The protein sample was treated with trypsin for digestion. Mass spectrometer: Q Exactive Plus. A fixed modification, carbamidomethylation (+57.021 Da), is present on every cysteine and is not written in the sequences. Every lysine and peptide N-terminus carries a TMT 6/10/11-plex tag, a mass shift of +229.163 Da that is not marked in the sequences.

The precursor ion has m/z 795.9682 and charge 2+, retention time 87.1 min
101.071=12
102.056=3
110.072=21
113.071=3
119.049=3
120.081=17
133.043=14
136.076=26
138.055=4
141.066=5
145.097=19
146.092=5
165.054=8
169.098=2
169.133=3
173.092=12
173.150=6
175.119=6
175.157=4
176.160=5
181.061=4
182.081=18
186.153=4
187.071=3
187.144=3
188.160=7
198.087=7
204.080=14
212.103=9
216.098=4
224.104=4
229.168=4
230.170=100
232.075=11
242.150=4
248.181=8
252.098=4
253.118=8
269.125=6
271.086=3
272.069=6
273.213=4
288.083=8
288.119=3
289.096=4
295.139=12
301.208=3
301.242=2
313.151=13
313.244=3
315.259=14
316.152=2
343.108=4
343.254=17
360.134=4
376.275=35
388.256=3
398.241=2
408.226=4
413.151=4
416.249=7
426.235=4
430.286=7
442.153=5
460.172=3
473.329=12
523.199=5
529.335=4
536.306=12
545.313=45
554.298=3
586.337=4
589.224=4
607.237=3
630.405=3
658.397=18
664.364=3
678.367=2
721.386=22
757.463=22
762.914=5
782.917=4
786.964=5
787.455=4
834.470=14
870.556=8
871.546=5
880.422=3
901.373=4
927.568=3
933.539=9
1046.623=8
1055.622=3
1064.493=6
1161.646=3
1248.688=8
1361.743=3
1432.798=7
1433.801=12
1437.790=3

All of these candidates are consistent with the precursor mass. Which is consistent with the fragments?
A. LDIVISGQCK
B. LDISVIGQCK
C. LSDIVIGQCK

C
Matched b and y ion counts: 9 for A, 13 for B and 17 for C.

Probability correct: 99%
Explained peaks:
y1+: 376.275
y2+: 536.306
y3+: 664.364
y4+: 721.386
y5+: 834.470
y6+: 933.539
y7+: 1046.623
y8+: 1161.646
y9+: 1248.688
b1+: 343.254
b2+: 430.286
b3+: 545.313
b4+: 658.397
b5+: 757.463
b6+: 870.556
b7+: 927.568
b8+: 1055.622
a1+: 315.259
a4+: 630.405
parent-H2O++: 786.964
parent-NH3++: 787.455
internal-SDI: 316.152
internal-VIGQ: 398.241
Q immonium: 101.071
C(cam) immonium: 133.043
whole tag: 230.170